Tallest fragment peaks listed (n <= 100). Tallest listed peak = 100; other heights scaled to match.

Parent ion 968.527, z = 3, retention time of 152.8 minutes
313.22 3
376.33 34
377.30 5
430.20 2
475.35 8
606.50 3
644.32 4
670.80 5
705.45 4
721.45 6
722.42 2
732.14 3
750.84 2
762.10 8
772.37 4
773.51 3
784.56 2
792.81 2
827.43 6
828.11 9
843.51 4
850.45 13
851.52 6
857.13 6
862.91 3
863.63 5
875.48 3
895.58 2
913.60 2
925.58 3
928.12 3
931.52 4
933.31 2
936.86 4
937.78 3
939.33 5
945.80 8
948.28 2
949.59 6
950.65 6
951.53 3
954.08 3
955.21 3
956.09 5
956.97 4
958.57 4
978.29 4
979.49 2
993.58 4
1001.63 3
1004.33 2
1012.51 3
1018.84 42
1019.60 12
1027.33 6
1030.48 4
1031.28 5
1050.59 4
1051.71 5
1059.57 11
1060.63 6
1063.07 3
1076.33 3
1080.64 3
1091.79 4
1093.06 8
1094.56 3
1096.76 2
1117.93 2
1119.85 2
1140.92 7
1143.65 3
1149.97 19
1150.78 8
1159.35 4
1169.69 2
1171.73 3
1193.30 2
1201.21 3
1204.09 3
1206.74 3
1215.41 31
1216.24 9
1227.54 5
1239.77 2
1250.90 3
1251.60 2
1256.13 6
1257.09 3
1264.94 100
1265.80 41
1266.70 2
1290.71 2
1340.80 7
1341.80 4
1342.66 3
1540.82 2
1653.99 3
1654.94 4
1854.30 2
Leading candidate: [+229.1629]-AETIQADTPALSLIAETVEDMVK[+229.1629] (confidence 99%)
Chemical formula: C121[13C]8H217N27[15N]2O43S | Calculated mass: 2902.5615 Da | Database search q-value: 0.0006 | Protein match: Mediator of RNA polymerase II transcription subunit 1 (MED1, Q15648) | Taxon: Homo sapiens | Measured neutral mass: 2902.559 Da
Fragment matches: 376.33 (y1) | 377.30 (y1 isotope) | 430.20 (b2) | 475.35 (y2) | 606.50 (y3) | 644.32 (b4) | 721.45 (y4) | 722.42 (y4 isotope) | 762.10 (b13-H2O 2+) | 772.37 (b5) | 843.51 (b6) | 850.45 (y5) | 851.52 (y5 isotope) | 931.52 (y6-H2O) | 949.59 (y6) | 958.57 (b7) | 1018.84 (b18-H2O 2+) | 1031.28 (y17 2+) | 1050.59 (y7) | 1059.57 (b8) | 1060.63 (b8 isotope) | 1149.97 (b20 2+) | 1215.41 (b21 2+) | 1264.94 (b22 2+) | 1340.80 (b11) | 1341.80 (b11 isotope) | 1540.82 (b13) | 1653.99 (b14)

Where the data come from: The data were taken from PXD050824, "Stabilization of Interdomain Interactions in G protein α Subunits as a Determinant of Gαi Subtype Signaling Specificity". The sample was taken from Homo sapiens. The digestion used trypsin. Fragmentation was carried out by CID, with Orbitrap Fusion as the instrument. Fragment m/z values are accurate only to about 0.5.